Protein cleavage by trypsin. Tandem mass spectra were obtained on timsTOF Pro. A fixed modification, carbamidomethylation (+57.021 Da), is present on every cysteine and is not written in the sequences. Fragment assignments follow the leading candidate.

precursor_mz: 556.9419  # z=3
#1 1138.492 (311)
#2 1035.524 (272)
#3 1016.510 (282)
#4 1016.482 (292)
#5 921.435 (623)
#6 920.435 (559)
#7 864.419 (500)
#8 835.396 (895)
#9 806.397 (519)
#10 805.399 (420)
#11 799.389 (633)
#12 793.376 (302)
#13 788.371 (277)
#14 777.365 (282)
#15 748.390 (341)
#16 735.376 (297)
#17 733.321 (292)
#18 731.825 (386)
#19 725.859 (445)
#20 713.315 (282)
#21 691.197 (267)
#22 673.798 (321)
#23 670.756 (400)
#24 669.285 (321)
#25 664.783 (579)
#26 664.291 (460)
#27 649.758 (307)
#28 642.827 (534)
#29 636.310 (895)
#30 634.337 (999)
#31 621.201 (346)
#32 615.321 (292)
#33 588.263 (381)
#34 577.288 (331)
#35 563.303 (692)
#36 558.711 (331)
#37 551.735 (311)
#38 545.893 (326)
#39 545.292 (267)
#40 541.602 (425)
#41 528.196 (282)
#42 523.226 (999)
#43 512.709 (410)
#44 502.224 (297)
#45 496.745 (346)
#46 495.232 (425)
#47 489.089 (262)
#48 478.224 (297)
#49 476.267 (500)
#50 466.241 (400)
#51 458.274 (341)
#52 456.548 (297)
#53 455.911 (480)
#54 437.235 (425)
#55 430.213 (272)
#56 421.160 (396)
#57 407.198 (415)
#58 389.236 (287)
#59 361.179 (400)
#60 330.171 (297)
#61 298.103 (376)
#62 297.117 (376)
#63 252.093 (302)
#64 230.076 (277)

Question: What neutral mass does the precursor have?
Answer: 1667.804 Da, i.e. (m/z − 1.00728) × 3.

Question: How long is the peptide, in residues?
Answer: Length: 16 residues.

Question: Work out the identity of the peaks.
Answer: b5 = 523.226; y6 = 634.337; b6 = 636.310; y5 = 563.303; y15 2+ = 799.389; b9 = 921.435; y9 = 920.435; y4 = 476.267; b8 = 864.419; y14-H2O 2+ = 725.859; a5 = 495.232; y8 = 805.399; b3-H2O = 297.117; b3-NH3 = 298.103; y7 = 748.390; y10-NH3 = 1016.482; y3 = 389.236; y8-NH3 = 788.371; y5-H2O = 545.292

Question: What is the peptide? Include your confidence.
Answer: AENAHILDGNASSLEK, confident, 99%

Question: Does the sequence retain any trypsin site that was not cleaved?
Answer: No missed sites.